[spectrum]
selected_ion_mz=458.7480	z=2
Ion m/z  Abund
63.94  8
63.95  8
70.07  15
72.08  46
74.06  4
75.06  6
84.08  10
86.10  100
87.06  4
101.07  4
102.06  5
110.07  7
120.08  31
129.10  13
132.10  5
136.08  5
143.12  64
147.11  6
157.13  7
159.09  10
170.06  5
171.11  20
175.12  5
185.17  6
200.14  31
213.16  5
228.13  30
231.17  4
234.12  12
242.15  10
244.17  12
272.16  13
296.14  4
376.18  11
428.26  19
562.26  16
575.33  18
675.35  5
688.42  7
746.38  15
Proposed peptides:
1. GIALWGGDK (near certain, 99%)
Formula: C42H65N11O12 | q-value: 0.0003 | Protein: Eukaryotic translation initiation factor 3 subunit B (Eif3b, Q8JZQ9) | Location: 345-353 | Taxon: Mus musculus | Measured neutral mass: 915.481 Da
Ion assignments:
147.11	y1
376.18	y4
562.26	y5
675.35	y6
746.38	y7
171.11	b2
242.15	b3
129.10	y1-H2O
143.12	a2
84.08	immonium K-NH3
86.10	immonium L/I
159.09	immonium W

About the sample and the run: The sample was taken from Mus musculus. Experimental condition: strain: NOD; material: pancreatic islets. Peptides were generated by digestion with trypsin. Measurements were performed with timsTOF as the instrument. Peaks come from MaxQuant's processed lists, in which most multiply charged fragments are given as 1+.